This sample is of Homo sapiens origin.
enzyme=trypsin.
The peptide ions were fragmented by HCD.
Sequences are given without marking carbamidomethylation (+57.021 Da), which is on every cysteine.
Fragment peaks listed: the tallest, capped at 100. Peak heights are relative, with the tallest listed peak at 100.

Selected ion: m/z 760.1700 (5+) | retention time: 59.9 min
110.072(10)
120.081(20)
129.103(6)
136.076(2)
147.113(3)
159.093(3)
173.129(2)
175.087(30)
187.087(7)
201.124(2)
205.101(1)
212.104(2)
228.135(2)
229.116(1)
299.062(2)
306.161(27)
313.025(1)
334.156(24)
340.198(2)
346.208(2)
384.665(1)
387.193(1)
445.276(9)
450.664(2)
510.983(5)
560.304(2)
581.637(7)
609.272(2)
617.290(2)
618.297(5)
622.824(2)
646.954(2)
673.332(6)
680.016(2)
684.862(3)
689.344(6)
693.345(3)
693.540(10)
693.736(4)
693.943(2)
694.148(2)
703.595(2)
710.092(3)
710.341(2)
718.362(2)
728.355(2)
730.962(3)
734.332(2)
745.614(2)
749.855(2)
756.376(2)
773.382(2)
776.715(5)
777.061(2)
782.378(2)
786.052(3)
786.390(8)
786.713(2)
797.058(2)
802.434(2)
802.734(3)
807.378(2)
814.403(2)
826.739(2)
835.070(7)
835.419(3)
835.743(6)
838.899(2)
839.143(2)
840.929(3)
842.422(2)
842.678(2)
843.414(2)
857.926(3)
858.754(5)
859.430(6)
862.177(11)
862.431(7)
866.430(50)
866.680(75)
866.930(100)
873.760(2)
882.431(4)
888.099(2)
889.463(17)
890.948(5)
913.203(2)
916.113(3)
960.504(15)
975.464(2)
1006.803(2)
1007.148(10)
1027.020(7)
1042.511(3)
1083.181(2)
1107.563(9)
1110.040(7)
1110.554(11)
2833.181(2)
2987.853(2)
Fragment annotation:
- immonium H, 110.072
- immonium F, 120.081
- y1-H2O, 129.103
- immonium Y, 136.076
- y1, 147.113
- immonium W, 159.093
- y2-NH3, 201.124
- a2, 306.161
- b2, 334.156
- int(PNK), 340.198
- y3, 346.208
- y4, 445.276
- y5, 560.304
- y11^2+, 622.824
- y6, 689.344
- y29^5+, 693.540
- y29^5+ M+1, 693.736
- y29^5+ M+2, 693.943
- y29^5+ M+3, 694.148
- y7, 802.434
- y8, 889.463
- y9, 960.504
- y10, 1107.563
Best match: FWPNKN[Deamidated]TYKSIQMMRQYTSFHFASLEDVQAK [25%]; alternatively FWPN[Deamidated]KNTYKSIQMMRQYTSFHFASLEDVQAK [25%]; alternatively FWPNKNTYKSIQMMRQ[Deamidated]YTSFHFASLEDVQAK [15%]; alternatively FWPNKNTYKSIQ[Deamidated]MMRQYTSFHFASLEDVQAK [15%]; alternatively anything else [20%]
Same sequence; the site is what is uncertain.